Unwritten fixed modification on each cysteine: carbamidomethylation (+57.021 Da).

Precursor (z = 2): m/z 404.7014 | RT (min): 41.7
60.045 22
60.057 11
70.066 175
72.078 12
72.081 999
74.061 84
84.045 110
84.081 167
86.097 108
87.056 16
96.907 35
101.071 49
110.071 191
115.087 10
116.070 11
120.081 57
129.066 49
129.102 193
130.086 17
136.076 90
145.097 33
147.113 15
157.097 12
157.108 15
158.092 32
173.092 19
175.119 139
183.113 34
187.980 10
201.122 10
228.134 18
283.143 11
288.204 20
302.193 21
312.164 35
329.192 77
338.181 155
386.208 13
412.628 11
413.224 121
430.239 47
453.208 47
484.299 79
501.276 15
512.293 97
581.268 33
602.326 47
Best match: AGVQDYR (almost certain)
PTMs: none; Molecular formula: C34H53N11O12; Calculated monoisotopic mass: 807.3875 Da; Precursor mass error: +0.9 ppm; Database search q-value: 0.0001; Neutral mass: 807.388 Da; Order not fixed by the main ion series: A1-G2
Annotated peaks:
  175.119 y1
  338.181 y2
  453.208 y3
  581.268 y4
  129.066 b2
  228.134 b3
  157.108 y1-18
  158.092 y1-17
  101.071 a2
  129.102 int(GV-28)
  157.097 int(GV)
  72.081 imm(V)
  84.045 imm(Q-17)
  136.076 imm(Y)

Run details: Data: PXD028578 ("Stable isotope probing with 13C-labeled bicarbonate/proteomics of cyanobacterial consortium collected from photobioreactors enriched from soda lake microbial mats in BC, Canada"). Experimental condition: organism: cyanobacterial consortium (Candidatus Phormidium alkaliphilum with heterotrophic bacteria); material: cell pellet; treatment: 13C-bicarbonate (2% 13C); setting: stirred photobioreactor, 16:8 h light:dark. The proteins had been digested by trypsin. Fragmentation by HCD; spectra measured on Q Exactive.